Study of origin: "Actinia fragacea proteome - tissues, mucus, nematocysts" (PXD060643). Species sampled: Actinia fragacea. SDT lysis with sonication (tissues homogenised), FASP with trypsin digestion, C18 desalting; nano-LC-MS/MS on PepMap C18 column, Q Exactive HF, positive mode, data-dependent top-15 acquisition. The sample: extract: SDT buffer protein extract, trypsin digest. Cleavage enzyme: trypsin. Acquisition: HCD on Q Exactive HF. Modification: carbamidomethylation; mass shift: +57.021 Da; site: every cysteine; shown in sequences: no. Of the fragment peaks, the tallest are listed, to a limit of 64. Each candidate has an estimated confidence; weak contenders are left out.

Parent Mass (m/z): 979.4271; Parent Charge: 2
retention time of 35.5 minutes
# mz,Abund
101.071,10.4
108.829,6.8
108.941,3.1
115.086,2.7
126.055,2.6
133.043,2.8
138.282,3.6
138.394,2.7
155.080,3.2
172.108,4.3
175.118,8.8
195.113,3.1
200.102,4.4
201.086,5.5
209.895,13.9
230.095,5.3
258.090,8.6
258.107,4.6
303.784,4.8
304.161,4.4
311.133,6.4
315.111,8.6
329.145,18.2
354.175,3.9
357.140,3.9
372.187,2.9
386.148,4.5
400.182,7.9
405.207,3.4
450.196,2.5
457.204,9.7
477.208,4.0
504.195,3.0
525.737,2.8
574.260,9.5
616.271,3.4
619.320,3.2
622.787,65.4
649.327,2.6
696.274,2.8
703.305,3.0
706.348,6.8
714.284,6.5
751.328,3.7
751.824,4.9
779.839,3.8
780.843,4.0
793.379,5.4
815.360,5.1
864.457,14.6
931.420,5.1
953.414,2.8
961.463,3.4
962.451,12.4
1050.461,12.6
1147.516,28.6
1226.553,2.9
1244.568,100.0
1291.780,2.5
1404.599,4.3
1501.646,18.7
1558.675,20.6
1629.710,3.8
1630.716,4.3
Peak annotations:
m/z 175.118: y_1
m/z 304.161: y_2
m/z 405.207: y_3
m/z 649.327: y_5
m/z 706.348: y_6
m/z 793.379: y_7
m/z 953.414: y_8
m/z 1050.461: y_9
m/z 525.737: y_9^2
m/z 1147.516: y_10
m/z 574.260: y_10^2
m/z 1244.568: y_11
m/z 622.787: y_11^2
m/z 1404.599: y_12
m/z 1501.646: y_13
m/z 751.328: y_13^2
m/z 1558.675: y_14
m/z 779.839: y_14^2
m/z 1629.710: y_15
m/z 815.360: y_15^2
m/z 201.086: b_2
m/z 329.145: b_3
m/z 400.182: b_4
m/z 457.204: b_5
m/z 714.284: b_7
m/z 1226.553: y_11-H2O
m/z 311.133: b_3-H2O
m/z 696.274: b_7-H2O
m/z 372.187: a_4
m/z 155.080: internal GP
m/z 172.108: internal QA-CO
m/z 195.113: internal PP
m/z 200.102: internal QA
m/z 230.095: internal PC-CO
m/z 258.090: internal PC
m/z 258.107: internal EQ
m/z 315.111: internal GPC
m/z 354.175: internal QAGP
m/z 386.148: internal AGPC
m/z 101.071: Imm-Q
m/z 133.043: Imm-C(cam)
m/z 751.824: y_13^2 isotope
m/z 1630.716: y_15 isotope
Assignment: AEQAGPCPPPCSGPFTER
How sure: almost certain, 99%
Elemental formula: C82H124N24O28S2
Monoisotopic mass: 1956.8458 Da
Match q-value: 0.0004
Neutral mass: 1956.840 Da